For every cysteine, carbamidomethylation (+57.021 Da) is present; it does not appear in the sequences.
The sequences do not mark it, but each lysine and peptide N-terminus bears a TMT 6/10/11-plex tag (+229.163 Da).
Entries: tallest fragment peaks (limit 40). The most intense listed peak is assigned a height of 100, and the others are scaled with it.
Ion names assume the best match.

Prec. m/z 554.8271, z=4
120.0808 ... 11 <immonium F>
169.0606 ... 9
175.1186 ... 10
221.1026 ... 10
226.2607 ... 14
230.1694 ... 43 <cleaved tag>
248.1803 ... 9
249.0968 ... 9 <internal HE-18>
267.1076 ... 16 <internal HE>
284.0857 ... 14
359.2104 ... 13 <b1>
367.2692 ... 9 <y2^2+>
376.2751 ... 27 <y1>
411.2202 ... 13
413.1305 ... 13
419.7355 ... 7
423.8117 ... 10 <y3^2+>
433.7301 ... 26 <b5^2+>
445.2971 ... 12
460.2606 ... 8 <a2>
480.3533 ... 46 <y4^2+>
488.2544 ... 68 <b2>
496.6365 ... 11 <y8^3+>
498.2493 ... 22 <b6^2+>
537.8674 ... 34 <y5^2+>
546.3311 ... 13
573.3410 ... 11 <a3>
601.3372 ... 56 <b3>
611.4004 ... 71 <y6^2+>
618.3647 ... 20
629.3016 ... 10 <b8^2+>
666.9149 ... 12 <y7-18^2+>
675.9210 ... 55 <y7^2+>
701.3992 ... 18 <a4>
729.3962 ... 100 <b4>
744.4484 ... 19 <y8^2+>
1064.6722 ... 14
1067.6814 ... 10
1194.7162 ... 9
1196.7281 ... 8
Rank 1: EELQHEFDLLKK - 0.99
Mods: only the fixed ones
Calculated monoisotopic mass: 2215.2821 Da
Error: -1.3 ppm
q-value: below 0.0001
Taxon: Homo sapiens
Observed mass: 2215.279 Da

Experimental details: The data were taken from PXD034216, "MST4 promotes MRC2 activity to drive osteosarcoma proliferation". Taxonomy: Homo sapiens. Sample details: strain: SaOS-2; material: osteosarcoma cells; tmt mix: MST4 overexpression and empty vector control, three replicates each. Digestion: trypsin. Acquisition details: instrument Orbitrap Fusion, fragmentation HCD.